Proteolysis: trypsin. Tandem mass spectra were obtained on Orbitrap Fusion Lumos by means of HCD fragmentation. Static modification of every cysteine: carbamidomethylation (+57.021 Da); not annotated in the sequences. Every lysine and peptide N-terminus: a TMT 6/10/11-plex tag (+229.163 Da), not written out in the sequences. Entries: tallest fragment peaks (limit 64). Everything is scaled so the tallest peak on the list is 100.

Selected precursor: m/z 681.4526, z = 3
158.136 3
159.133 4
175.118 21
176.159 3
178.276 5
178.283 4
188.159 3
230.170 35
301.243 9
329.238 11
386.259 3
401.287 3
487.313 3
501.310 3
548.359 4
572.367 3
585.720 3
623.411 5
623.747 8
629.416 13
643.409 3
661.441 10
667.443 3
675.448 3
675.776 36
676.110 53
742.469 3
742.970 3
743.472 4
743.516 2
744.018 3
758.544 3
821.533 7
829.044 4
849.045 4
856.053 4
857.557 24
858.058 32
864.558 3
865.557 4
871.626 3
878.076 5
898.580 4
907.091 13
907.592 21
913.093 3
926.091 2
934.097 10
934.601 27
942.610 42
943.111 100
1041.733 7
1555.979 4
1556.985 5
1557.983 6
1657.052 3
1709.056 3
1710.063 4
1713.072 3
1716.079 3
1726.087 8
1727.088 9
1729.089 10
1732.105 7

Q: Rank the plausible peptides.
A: VGGNSKGILKILR (99%)

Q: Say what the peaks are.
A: 175.118 y1, 230.170 intact tag, 301.243 a1, 329.238 b1, 386.259 b2, 401.287 y3, 501.310 b6^2+, 675.448 p-18^3+, 675.776 p-17^3+, 676.110 p-17^3+ 13C, 743.516 y9^2+, 744.018 y9^2+ 13C, 758.544 y4, 821.533 b10^2+, 829.044 y11^2+, 849.045 y12-17^2+, 857.557 y12^2+, 858.058 y12^2+ 13C, 871.626 y5, 878.076 b11^2+, 1041.733 y7

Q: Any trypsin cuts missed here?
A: 2 left uncut: after K6 and K10.